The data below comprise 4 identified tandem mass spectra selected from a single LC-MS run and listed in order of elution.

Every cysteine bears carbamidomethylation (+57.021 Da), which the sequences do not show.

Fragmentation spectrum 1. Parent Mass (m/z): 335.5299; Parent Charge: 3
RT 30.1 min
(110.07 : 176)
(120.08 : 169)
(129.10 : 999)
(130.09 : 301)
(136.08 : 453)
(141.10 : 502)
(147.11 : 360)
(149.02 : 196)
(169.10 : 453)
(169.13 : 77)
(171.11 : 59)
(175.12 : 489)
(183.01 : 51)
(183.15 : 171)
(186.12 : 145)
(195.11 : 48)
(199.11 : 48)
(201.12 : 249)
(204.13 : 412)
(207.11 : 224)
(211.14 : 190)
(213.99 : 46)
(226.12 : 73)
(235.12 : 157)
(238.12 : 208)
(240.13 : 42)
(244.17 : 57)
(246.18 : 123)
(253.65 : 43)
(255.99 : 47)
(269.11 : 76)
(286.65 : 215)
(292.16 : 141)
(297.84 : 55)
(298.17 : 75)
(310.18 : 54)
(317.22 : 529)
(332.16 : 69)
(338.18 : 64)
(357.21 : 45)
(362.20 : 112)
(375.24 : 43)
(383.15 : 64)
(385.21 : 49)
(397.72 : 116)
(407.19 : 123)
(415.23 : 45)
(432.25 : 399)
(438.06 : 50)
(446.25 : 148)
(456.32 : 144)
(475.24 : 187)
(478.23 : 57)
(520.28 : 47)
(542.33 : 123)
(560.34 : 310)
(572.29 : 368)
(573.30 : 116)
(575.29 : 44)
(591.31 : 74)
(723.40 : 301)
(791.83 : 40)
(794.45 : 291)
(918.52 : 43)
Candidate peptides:
- LPAYKDLGK: firm, 99%
Mods: none | Chemical formula: C47H77N11O13 | Theoretical neutral mass: 1003.5702 Da
Labelled peaks:
- y1, 147.11
- y2, 204.13
- y3, 317.22
- y4, 432.25
- y5, 560.34
- y6, 723.40
- y6^2, 362.20
- y7, 794.45
- y7^2, 397.72
- y8^2, 446.25
- y8^3, 297.84
- b2, 211.14
- y1-H2O, 129.10
- y1-NH3, 130.09
- y2-H2O, 186.12
- y5-H2O, 542.33
- a2, 183.15
- internal-PAY, 332.16
- internal-KDL, 357.21
- internal-YKD, 407.19
- internal-AYKD, 478.23
- internal-YKDL, 520.28
- internal-PAYKD, 575.29
- imm. Y, 136.08

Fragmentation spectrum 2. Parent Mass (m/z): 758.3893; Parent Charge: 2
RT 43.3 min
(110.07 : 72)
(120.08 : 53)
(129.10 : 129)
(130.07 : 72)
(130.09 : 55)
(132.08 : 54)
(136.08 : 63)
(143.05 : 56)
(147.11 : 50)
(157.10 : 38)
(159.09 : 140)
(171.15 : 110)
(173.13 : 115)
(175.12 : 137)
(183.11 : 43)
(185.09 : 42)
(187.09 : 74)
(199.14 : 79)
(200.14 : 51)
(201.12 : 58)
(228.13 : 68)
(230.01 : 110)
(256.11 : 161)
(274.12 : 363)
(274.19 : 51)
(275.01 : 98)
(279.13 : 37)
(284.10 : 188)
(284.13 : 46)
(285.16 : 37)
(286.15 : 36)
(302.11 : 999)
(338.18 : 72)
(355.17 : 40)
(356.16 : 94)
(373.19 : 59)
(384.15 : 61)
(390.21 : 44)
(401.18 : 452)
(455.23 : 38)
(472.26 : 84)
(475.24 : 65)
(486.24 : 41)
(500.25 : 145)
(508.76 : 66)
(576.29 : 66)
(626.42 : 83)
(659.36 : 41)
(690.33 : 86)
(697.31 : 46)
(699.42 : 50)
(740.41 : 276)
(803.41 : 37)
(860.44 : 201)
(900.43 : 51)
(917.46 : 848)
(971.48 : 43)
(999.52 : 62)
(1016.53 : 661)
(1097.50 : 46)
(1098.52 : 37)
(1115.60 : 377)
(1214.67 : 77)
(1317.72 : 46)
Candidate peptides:
- N[+0.9840]WVVVGGLNTHYR: firm, 99%
Mods: deamidation on N1 | Chemical formula: C69H102N20O19 | Theoretical neutral mass: 1514.7630 Da
Labelled peaks:
- y1, 175.12
- y2, 338.18
- y3, 475.24
- y4, 576.29
- y5, 690.33
- y6, 803.41
- y7, 860.44
- y8, 917.46
- y9, 1016.53
- y9^2, 508.76
- y10, 1115.60
- y11, 1214.67
- b2, 302.11
- b3, 401.18
- b4, 500.25
- y8-NH3, 900.43
- b2-H2O, 284.10
- b3-NH3, 384.15
- a2, 274.12
- a3, 373.19
- a4, 472.26
- internal-VG-CO, 129.10
- internal-VG, 157.10
- internal-VV-CO, 171.15
- internal-VV, 199.14
- internal-LN-CO, 200.14
- internal-LN, 228.13
- internal-GLN, 285.16
- internal-WV, 286.15
- imm. H, 110.07
- imm. Y, 136.08
- imm. W, 159.09

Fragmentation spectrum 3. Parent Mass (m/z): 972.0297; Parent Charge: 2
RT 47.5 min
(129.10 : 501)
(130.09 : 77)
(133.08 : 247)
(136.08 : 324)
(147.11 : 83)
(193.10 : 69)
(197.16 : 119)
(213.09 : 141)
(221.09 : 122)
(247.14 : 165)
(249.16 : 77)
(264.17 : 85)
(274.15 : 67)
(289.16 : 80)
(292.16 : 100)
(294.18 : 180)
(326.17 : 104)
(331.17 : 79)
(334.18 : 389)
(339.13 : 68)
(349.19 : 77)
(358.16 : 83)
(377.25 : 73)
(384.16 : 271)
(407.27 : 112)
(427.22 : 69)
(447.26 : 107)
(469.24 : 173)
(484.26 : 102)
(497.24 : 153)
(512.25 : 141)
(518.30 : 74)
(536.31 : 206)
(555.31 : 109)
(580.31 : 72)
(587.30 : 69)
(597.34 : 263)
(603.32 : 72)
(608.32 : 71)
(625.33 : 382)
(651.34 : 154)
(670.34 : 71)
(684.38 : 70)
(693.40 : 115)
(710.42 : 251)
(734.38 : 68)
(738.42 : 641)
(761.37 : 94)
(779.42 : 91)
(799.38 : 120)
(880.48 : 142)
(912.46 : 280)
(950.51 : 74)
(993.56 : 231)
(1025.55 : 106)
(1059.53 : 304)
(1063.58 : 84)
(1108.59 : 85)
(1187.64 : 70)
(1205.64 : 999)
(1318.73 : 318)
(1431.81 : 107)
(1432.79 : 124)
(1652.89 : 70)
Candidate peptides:
- KYGYILPDITKDELFK: firm, 99%
Mods: none | Chemical formula: C93H143N19O26 | Theoretical neutral mass: 1942.0452 Da
Labelled peaks:
- y1, 147.11
- y2, 294.18
- y3, 407.27
- y4, 536.31
- y5, 651.34
- y6, 779.42
- y7, 880.48
- y8, 993.56
- y9, 1108.59
- y10, 1205.64
- y10^2, 603.32
- y11, 1318.73
- y12, 1431.81
- b2, 292.16
- b3, 349.19
- b4, 512.25
- b5, 625.33
- b6, 738.42
- b9, 1063.58
- y1-H2O, 129.10
- y1-NH3, 130.09
- y4-H2O, 518.30
- y10-H2O, 1187.64
- b2-H2O, 274.15
- b3-H2O, 331.17
- a2, 264.17
- a4, 484.26
- a5, 597.34
- a6, 710.42
- internal-YG-CO, 193.10
- internal-PD, 213.09
- internal-YG, 221.09
- internal-LPD, 326.17
- internal-GYI, 334.18
- internal-DEL, 358.16
- internal-YGY, 384.16
- internal-PDIT, 427.22
- internal-GYIL, 447.26
- internal-YGYI, 497.24
- internal-PDITK, 555.31
- internal-PDITKD, 670.34
- imm. Y, 136.08

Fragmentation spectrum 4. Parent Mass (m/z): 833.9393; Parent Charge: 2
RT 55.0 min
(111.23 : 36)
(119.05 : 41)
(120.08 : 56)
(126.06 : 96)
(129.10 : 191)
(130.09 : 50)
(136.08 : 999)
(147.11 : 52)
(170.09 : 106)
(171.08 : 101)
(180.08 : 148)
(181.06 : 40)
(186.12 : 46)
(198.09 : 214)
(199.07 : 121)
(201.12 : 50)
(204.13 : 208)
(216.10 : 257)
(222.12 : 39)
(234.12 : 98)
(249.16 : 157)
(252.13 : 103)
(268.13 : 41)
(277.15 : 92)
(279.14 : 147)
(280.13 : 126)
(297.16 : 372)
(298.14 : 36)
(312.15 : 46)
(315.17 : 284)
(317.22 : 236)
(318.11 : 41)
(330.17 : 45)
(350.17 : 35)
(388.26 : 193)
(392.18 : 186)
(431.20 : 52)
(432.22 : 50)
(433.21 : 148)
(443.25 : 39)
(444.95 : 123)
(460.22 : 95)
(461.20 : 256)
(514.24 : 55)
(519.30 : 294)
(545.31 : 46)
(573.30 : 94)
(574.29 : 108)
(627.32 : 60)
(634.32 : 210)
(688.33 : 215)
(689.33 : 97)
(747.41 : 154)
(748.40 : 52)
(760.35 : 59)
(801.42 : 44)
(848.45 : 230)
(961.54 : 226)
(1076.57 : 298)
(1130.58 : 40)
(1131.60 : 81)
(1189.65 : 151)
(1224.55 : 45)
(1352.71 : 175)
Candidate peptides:
- QSVYLDLTLDMALGK: firm, 99%
Mods: none | Chemical formula: C74H123N17O24S | Theoretical neutral mass: 1665.8648 Da
Labelled peaks:
- y1, 147.11
- y2, 204.13
- y3, 317.22
- y4, 388.26
- y5, 519.30
- y6, 634.32
- y7, 747.41
- y8, 848.45
- y9, 961.54
- y10, 1076.57
- y11, 1189.65
- y12, 1352.71
- b2, 216.10
- b3, 315.17
- y1-H2O, 129.10
- y1-NH3, 130.09
- y2-H2O, 186.12
- b2-H2O, 198.09
- b2-NH3, 199.07
- b3-H2O, 297.16
- b3-NH3, 298.14
- b4-H2O, 460.22
- b4-NH3, 461.20
- b5-H2O, 573.30
- b5-NH3, 574.29
- b6-H2O, 688.33
- b6-NH3, 689.33
- b7-H2O, 801.42
- b10-H2O, 1130.58
- internal-YL-CO, 249.16
- internal-YL, 277.15
- internal-DLT-H2O, 312.15
- internal-DMA, 318.11
- internal-DLT, 330.17
- internal-SVY, 350.17
- internal-YLD, 392.18
- internal-LDMA, 431.20
- internal-LDLT, 443.25
- imm. Y, 136.08

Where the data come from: The analysed material came from Homo sapiens. Digest: trypsin. Fragmentation technique: HCD.